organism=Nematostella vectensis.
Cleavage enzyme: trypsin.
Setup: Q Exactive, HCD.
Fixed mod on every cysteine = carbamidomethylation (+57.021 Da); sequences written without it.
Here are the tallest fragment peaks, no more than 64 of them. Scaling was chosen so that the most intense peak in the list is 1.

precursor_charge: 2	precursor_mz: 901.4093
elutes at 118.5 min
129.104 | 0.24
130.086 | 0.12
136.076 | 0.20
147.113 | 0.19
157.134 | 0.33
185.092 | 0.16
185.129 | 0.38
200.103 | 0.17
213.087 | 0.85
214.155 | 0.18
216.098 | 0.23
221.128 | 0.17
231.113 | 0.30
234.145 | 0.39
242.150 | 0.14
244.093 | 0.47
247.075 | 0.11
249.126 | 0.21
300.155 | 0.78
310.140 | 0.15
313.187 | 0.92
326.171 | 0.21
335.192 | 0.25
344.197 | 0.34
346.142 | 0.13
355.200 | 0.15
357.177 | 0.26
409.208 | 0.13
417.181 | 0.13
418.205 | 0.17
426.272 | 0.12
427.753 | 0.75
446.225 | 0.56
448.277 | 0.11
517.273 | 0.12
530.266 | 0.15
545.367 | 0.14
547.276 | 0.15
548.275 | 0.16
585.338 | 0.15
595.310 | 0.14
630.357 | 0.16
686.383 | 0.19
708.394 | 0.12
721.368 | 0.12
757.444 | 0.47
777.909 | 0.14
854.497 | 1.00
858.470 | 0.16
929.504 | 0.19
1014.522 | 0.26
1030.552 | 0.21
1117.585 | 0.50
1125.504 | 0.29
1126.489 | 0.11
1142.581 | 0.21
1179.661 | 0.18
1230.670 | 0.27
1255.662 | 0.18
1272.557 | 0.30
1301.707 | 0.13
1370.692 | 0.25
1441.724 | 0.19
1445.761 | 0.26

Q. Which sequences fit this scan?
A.
#1 ALDMVFGMDQFTPDSK: firm, 99%

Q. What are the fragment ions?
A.
300.155 → b3
446.225 → y4
234.145 → y2
185.129 → b2
157.134 → a2
1272.557 → y11
129.104 → y1-H2O
147.113 → y1
530.266 → b5
547.276 → y5
346.142 → int(DMV)
130.086 → y1-NH3